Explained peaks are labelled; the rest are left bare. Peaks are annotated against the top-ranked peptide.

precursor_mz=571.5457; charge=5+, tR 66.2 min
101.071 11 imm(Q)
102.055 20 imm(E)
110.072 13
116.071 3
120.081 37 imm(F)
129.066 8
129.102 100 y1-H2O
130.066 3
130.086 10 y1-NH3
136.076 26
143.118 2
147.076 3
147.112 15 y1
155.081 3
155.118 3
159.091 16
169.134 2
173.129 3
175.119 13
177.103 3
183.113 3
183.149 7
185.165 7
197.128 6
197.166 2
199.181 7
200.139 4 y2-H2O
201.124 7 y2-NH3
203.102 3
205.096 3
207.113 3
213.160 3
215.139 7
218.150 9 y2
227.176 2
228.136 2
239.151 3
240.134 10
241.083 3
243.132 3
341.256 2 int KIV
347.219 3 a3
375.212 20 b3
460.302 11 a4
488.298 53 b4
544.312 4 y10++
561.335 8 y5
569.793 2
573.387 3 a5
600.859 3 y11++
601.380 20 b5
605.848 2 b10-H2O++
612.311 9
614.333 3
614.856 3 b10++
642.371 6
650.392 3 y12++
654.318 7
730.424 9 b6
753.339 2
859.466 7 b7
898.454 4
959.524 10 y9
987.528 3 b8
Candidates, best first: {"RAFLIEEQKIVVKVLKAQAQSQKAK": 0.99}
Error: -1.5 ppm
Backbone bonds with an ion: 14 of 24
Organism: Homo sapiens
Measured neutral mass: 2852.692 Da
Order taken from the database: R1-F3, K9-I10, V11-K13, A17-Q20, S21-K23

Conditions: This sample is of Homo sapiens origin. Experimental condition: material: colon tissue; method: LC-MS/MS, Q Exactive HF. The protease here was trypsin. Fragmentation was carried out by HCD.